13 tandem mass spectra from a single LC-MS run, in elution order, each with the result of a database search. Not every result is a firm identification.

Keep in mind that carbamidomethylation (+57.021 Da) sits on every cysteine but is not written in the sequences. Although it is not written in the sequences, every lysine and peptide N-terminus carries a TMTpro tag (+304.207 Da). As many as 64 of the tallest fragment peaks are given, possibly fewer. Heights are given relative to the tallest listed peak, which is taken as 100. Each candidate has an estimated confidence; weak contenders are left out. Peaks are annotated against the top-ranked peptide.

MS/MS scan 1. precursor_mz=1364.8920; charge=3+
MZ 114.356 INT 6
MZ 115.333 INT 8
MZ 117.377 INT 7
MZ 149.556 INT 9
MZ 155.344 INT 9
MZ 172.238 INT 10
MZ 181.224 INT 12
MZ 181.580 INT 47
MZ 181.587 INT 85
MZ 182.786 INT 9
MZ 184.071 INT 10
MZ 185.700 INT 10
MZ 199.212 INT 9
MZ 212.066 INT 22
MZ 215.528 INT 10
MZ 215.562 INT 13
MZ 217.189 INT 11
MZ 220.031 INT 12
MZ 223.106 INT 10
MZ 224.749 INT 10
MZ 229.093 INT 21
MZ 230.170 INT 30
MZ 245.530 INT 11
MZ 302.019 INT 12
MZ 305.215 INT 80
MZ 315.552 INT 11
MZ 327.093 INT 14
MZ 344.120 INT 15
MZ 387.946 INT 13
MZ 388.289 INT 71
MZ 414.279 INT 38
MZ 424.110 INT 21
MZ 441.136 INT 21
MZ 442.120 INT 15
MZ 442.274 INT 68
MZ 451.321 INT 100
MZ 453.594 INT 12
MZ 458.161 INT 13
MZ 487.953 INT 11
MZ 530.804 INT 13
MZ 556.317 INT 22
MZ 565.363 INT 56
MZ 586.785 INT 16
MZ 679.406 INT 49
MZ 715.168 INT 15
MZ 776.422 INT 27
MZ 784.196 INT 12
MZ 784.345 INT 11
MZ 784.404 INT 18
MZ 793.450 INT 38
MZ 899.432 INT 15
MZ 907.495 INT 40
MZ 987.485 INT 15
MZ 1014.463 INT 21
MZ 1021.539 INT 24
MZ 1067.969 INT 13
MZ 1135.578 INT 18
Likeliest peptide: not identified
Neutral mass: 4091.654 Da

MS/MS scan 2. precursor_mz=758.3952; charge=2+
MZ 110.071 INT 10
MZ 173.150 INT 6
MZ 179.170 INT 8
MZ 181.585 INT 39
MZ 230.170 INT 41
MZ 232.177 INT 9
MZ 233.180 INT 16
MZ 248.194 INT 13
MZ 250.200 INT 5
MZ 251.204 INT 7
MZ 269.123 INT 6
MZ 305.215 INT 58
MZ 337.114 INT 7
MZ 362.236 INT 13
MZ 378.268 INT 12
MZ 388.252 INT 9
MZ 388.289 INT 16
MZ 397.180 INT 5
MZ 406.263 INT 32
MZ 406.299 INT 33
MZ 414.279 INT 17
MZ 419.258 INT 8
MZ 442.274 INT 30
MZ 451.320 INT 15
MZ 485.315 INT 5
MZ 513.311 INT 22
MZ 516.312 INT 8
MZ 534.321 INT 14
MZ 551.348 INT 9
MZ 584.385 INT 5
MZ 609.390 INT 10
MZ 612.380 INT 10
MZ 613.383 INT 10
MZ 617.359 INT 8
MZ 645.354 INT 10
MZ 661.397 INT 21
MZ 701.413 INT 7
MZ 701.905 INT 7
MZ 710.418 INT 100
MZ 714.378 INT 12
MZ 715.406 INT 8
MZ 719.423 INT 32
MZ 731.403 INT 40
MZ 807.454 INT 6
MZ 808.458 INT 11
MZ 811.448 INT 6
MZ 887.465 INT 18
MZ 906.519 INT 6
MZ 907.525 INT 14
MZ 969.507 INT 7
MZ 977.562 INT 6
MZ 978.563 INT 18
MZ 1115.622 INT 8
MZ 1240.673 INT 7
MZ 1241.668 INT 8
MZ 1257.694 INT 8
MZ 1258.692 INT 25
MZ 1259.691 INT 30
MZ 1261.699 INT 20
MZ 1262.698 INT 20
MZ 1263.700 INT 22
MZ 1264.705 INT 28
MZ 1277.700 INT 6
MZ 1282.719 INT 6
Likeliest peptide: no confident match
Neutral mass: 1514.776 Da

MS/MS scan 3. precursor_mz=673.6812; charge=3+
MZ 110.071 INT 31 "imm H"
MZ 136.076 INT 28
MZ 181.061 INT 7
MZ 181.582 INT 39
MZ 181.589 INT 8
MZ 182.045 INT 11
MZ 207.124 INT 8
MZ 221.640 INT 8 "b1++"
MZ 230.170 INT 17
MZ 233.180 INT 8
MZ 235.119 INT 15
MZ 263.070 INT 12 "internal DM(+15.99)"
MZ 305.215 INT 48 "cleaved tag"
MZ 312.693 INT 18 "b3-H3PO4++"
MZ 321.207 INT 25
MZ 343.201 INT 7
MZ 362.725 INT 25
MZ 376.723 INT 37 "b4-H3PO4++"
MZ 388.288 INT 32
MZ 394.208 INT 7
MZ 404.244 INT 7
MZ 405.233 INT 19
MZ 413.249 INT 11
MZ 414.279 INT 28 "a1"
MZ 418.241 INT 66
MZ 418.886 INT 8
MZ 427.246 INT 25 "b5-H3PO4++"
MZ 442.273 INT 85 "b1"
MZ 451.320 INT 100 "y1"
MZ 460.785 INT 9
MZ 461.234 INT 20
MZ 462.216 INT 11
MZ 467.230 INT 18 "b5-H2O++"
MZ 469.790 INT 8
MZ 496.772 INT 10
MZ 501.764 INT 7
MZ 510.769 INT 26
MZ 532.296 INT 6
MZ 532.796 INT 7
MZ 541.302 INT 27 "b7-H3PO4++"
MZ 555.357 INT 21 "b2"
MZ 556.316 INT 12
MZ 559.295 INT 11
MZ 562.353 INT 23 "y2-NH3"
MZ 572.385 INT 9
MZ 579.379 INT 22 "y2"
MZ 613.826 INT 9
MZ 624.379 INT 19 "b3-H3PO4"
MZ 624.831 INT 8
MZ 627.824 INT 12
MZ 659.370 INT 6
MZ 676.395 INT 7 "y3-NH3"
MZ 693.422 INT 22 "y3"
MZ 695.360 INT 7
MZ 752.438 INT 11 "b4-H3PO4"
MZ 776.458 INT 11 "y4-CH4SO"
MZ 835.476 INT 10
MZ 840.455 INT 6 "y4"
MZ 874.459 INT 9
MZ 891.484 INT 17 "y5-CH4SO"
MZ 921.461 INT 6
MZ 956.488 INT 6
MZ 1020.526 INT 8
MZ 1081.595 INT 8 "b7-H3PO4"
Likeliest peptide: HLS(+79.97)QTIDM(+15.99)NQK, near certain, 99%
Species: Plasmodium falciparum
Neutral mass: 2018.022 Da

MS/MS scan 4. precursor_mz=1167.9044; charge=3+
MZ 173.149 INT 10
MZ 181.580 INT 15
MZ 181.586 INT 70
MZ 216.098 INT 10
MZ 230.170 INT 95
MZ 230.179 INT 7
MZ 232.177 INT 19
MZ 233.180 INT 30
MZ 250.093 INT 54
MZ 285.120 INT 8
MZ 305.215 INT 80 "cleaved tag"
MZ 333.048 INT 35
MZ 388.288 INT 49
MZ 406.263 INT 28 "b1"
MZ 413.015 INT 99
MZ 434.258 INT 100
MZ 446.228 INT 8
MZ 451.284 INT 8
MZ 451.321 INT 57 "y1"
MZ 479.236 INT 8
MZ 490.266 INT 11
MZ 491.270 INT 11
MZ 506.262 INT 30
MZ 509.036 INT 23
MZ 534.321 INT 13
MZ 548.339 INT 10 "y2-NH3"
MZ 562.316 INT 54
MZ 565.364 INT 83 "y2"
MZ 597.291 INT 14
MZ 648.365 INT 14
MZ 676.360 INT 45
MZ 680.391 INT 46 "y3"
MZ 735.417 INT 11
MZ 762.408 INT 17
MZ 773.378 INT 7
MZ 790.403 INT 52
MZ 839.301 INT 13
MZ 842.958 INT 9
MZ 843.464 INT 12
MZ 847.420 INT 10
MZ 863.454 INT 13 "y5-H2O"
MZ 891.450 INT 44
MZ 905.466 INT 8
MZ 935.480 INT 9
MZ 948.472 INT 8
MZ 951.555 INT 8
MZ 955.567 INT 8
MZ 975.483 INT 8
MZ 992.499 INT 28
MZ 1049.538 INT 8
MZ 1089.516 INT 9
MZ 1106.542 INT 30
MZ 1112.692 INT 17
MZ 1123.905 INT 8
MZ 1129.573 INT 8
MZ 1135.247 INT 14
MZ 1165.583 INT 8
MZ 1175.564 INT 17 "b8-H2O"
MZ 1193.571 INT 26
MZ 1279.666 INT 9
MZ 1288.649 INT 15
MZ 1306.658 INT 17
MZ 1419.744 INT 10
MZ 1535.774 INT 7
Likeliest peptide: TEQISDNTYINSINYSNDIMNSDNK, toss-up, 55%
Neutral mass: 3500.691 Da

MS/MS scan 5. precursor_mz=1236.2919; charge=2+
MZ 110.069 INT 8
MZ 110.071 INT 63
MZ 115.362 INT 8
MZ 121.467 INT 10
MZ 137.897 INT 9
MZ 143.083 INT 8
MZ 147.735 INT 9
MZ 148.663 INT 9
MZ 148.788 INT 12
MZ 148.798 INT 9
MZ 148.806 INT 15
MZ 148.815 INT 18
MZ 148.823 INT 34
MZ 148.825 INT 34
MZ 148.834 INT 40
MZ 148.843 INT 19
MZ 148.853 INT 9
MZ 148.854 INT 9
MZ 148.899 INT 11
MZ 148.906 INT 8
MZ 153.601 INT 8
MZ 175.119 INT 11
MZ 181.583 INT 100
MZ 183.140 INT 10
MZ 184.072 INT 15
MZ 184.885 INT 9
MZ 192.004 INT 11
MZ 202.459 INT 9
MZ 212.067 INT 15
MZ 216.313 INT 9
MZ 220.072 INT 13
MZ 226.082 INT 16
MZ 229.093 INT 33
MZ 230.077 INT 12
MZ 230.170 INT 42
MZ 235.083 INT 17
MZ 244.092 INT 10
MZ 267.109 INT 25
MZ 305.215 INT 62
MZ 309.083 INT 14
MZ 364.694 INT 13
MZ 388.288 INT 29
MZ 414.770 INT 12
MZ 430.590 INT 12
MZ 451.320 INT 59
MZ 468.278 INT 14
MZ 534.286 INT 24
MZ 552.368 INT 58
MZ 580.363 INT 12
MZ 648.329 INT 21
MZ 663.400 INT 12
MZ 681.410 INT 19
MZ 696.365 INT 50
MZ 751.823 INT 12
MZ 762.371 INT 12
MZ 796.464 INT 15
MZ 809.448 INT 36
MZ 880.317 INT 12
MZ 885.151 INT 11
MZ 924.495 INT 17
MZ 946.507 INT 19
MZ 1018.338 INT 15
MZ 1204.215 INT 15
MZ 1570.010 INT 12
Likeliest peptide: unassigned
Neutral mass: 2470.569 Da

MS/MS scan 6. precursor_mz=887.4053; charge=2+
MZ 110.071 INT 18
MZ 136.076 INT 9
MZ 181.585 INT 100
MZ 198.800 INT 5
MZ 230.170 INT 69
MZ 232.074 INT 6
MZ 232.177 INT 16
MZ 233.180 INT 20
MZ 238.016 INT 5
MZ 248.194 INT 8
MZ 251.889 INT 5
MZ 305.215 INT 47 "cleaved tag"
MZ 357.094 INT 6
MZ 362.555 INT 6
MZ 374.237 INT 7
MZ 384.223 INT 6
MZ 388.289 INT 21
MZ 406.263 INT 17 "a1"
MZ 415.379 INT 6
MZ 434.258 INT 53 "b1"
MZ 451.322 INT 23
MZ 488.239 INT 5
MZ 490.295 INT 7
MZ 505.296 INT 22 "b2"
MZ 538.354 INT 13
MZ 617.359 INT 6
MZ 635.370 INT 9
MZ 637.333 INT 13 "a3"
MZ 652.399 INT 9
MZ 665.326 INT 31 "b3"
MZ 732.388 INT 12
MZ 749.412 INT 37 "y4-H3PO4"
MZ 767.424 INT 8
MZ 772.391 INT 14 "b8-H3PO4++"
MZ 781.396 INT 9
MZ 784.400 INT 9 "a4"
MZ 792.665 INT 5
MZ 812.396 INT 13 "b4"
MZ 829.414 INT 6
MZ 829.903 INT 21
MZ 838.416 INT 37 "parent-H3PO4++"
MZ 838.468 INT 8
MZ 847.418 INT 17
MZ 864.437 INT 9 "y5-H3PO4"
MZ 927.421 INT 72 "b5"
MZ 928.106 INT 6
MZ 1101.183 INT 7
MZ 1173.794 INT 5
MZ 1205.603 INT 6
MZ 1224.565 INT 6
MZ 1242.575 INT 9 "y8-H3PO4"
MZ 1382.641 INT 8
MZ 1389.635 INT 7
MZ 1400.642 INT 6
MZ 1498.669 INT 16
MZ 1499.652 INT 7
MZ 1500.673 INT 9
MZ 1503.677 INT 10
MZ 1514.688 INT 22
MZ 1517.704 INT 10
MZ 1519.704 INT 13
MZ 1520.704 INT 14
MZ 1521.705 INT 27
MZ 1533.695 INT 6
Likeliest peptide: EACFDKS(+79.97)DN, very likely, 85%
Species: Plasmodium falciparum
Neutral mass: 1772.796 Da

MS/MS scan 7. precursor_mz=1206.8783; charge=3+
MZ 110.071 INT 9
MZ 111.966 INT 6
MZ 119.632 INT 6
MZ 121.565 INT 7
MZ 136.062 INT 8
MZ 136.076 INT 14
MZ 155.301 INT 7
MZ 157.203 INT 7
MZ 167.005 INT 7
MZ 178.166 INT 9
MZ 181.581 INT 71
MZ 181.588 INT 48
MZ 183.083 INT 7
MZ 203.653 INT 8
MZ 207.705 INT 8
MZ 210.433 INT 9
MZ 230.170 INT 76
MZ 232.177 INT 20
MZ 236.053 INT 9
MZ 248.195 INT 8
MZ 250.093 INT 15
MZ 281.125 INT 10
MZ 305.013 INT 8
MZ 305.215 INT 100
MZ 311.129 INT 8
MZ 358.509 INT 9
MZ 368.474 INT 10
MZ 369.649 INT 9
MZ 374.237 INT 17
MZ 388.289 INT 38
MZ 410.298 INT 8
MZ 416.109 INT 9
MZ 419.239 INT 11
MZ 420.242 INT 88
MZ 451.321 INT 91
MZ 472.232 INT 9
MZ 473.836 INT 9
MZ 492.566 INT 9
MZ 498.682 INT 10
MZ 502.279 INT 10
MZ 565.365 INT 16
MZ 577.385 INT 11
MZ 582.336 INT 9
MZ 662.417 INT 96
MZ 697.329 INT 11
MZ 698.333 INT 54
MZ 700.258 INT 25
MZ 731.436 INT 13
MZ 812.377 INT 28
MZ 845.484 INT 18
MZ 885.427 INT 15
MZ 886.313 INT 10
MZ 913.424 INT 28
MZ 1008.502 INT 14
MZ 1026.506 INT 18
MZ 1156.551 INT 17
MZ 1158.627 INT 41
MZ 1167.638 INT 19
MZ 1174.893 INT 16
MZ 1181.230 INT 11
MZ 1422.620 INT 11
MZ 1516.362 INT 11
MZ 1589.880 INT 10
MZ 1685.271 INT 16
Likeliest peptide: no peptide assigned
Neutral mass: 3617.613 Da

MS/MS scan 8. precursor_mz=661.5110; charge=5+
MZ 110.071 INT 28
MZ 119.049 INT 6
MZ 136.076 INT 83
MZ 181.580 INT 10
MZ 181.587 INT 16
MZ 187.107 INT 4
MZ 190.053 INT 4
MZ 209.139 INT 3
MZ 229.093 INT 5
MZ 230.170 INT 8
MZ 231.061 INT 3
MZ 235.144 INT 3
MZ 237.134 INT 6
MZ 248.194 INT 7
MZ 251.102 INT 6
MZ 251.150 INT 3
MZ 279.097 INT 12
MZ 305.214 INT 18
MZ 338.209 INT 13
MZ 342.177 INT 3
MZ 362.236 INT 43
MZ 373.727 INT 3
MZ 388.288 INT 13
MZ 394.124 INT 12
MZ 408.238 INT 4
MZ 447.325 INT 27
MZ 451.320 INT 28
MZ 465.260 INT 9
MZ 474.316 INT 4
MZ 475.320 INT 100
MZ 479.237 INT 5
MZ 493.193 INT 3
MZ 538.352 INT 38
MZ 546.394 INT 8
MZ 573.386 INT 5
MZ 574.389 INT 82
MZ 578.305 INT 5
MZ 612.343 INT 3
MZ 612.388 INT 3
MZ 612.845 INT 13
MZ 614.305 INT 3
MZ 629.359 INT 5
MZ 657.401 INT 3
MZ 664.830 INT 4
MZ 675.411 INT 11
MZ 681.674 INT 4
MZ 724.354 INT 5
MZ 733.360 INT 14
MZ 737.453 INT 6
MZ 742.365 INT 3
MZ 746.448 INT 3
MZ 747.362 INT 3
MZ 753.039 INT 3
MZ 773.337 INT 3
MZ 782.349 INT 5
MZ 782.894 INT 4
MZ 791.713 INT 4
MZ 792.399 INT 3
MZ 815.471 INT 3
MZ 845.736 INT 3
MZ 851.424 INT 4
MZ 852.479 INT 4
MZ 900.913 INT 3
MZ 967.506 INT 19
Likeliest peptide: no peptide assigned
Neutral mass: 3302.519 Da

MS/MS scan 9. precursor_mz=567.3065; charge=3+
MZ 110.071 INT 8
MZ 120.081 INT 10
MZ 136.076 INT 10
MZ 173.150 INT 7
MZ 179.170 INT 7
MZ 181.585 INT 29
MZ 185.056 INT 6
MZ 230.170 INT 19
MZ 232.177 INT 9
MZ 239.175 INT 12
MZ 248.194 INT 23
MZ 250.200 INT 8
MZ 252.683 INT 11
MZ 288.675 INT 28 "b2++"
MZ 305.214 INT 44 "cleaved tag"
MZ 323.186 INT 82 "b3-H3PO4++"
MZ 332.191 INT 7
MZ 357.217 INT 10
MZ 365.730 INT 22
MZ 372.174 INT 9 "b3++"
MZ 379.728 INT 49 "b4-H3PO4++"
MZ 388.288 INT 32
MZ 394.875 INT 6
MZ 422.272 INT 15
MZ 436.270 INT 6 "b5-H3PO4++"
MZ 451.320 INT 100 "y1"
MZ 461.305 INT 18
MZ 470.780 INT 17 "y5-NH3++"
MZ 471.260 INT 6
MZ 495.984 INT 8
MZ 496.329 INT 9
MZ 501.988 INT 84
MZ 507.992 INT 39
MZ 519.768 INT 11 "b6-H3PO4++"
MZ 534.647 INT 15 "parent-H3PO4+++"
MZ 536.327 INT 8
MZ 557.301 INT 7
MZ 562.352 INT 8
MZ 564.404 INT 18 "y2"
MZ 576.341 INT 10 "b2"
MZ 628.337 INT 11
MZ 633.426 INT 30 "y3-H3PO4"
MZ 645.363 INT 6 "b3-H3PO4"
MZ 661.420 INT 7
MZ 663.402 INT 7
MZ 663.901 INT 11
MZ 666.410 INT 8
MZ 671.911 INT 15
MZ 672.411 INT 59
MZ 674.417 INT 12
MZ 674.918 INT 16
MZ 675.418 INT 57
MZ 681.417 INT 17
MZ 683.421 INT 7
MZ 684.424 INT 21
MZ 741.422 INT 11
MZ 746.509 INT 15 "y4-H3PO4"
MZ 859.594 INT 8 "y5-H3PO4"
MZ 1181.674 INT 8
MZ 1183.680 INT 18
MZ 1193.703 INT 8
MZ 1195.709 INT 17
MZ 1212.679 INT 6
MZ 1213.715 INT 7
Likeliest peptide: RDS(+79.97)LLS(+79.97)LK, very likely, 95%
Species: Plasmodium falciparum
Neutral mass: 1698.898 Da

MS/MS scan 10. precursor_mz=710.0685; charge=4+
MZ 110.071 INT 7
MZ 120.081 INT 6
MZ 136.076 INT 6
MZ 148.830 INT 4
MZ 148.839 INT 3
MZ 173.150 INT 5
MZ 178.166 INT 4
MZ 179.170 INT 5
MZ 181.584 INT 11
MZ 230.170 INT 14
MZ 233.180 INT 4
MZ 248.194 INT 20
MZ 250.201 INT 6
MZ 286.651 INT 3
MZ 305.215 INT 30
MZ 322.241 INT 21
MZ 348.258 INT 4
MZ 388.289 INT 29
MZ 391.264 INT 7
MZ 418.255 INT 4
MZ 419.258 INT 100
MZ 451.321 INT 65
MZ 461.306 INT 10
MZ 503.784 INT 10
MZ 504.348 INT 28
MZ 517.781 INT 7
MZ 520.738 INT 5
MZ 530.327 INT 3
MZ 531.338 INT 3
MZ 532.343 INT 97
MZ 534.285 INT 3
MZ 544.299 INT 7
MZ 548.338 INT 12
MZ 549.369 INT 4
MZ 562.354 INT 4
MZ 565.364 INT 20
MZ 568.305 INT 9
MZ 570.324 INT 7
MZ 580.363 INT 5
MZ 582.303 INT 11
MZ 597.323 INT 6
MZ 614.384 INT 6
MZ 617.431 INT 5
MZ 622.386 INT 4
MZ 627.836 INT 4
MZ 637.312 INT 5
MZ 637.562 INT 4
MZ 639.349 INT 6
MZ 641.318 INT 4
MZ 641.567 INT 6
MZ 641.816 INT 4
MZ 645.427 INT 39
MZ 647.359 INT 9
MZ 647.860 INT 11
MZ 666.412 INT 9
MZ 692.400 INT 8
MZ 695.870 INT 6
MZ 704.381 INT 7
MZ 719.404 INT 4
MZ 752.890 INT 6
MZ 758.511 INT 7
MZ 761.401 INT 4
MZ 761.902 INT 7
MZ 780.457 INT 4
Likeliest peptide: no peptide assigned
Neutral mass: 2836.245 Da

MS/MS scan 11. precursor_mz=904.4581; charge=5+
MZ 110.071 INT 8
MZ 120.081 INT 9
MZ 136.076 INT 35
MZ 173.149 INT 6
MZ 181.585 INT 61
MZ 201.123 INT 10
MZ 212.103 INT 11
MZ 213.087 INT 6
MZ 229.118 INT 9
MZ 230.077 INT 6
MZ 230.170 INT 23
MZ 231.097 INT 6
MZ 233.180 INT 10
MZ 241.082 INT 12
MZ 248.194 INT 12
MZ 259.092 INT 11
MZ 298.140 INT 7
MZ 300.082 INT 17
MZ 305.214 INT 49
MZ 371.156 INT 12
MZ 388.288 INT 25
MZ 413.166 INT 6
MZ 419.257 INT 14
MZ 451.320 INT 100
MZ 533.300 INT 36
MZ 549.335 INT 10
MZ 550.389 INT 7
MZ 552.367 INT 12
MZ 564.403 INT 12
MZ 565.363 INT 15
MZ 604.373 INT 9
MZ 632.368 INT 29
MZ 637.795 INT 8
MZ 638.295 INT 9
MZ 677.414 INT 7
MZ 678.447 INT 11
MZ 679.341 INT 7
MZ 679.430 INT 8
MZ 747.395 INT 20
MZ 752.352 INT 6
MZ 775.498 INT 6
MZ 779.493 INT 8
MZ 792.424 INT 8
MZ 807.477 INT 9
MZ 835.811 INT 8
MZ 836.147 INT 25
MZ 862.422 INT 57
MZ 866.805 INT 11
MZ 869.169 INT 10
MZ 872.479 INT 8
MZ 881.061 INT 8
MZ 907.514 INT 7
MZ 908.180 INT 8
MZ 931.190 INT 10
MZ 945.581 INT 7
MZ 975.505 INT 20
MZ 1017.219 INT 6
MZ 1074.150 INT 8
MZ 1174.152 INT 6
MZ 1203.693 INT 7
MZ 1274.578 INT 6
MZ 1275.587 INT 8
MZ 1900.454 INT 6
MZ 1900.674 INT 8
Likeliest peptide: none found
Neutral mass: 4517.254 Da

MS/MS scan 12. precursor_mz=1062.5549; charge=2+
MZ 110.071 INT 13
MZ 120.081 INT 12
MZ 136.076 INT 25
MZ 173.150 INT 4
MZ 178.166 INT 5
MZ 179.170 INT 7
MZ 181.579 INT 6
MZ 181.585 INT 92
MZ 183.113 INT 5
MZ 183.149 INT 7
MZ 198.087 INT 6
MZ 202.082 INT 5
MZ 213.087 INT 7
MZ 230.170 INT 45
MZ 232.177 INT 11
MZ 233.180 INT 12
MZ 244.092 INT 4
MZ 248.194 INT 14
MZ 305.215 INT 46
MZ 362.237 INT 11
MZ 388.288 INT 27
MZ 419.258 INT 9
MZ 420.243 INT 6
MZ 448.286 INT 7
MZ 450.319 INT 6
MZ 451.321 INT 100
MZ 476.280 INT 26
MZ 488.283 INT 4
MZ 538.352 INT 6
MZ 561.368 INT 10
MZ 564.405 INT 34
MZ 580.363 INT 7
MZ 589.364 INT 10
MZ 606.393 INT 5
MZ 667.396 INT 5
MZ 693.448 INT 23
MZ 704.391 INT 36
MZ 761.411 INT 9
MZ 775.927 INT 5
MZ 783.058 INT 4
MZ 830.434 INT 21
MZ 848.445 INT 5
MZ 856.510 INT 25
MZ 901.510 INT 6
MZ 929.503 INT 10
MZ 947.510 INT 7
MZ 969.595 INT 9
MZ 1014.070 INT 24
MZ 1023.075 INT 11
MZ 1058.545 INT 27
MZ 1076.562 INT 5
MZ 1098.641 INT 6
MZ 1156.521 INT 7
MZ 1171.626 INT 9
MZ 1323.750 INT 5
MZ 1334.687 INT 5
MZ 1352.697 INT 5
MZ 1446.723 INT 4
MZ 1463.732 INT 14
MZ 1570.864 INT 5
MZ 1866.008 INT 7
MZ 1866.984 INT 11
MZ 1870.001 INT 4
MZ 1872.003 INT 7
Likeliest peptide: unknown
Neutral mass: 2123.095 Da

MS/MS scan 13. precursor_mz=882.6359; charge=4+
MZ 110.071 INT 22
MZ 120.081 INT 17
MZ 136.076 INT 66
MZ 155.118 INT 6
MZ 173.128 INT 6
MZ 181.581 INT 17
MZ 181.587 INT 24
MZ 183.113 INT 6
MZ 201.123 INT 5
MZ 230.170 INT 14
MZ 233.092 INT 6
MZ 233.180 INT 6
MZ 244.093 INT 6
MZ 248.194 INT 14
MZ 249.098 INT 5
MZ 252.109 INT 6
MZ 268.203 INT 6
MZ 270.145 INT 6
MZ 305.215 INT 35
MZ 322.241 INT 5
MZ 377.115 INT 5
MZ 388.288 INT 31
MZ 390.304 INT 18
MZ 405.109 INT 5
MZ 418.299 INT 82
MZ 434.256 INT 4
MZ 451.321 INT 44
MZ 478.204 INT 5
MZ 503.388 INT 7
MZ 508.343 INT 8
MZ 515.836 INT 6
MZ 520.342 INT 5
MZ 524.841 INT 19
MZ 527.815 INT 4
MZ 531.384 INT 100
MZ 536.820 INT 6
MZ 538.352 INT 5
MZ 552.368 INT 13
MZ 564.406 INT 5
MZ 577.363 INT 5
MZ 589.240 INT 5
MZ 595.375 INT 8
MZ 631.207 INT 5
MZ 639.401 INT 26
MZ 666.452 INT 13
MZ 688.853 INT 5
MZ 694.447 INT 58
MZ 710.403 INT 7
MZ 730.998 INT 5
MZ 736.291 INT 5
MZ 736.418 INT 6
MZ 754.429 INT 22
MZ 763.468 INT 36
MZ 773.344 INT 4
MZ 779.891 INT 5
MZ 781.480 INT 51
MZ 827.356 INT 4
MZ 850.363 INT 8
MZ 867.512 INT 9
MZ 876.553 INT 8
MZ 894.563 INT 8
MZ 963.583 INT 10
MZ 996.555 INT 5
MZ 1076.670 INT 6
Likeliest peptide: not identified
Neutral mass: 3526.514 Da

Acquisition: The biological material was derived from Plasmodium falciparum 3D7. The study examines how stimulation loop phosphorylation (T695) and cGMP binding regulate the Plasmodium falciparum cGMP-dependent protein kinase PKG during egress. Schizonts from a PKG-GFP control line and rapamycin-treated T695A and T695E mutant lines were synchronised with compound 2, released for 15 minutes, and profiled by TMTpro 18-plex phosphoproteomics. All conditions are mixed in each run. Saponin-lysed schizonts, urea extraction, LysC/trypsin digestion, TMTpro 18-plex labelling, SMOAC (TiO2 and Fe-NTA) phosphopeptide enrichment, high-pH reversed-phase fractionation; nanoLC on 50 cm EASY-Spray column, Orbitrap DDA with HCD MS2 and SPS MS3. The sample: strain: 3D7; material: schizonts; treatment: compound 2 for 2 h then washout for 15 min; extract: phosphopeptides (SMOAC TiO2 and Fe-NTA), high pH reversed-phase fraction; tmt mix: PKG-GFP control, pkg T695A and pkg T695E lines (rapamycin treated), 3 biological x 2 technical replicates; fraction: 4. The protease here was trypsin. The mass spectrometer used was Orbitrap Eclipse, with HCD as the fragmentation method.